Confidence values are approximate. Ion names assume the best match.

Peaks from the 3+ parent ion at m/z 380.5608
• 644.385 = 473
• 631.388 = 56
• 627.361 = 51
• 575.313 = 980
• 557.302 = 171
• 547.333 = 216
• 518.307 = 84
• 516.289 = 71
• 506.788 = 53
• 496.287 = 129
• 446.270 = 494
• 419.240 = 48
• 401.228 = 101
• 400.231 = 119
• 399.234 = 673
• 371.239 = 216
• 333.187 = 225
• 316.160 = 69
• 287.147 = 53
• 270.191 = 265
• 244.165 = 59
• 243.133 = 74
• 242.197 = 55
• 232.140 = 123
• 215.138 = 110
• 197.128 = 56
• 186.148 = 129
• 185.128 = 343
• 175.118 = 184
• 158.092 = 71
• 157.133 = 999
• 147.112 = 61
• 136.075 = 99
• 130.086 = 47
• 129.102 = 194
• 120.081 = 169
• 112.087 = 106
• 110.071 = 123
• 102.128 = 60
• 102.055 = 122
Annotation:
y1: 147.112
y2: 244.165
y4: 547.333
y5: 644.385
b2: 270.191
b3: 399.234
b4: 496.287
y1-H2O: 129.102
y1-NH3: 130.086
y5-NH3: 627.361
a2: 242.197
a3: 371.239
PFR internal: 401.228
imm. E: 102.055
imm. R-NH3: 112.087
imm. F: 120.081
Proposed peptide: RLEPPFRPK
Conf.: high
Precursor error: -0.5 ppm; Cleavages seen: 6 of 8; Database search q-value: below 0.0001; Protein: Protein kinase C delta type (PRKCD, Q05655); Protein positions: 615-623; Residues whose order the peaks leave open: R1-L2, F6-R7

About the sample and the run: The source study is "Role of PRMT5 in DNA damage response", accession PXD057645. The sample comes from Homo sapiens. Experimental condition: treatment: untreated. Digestion protease: trypsin. The measurements used Orbitrap Exploris 240 as the mass spectrometer and HCD for fragmentation.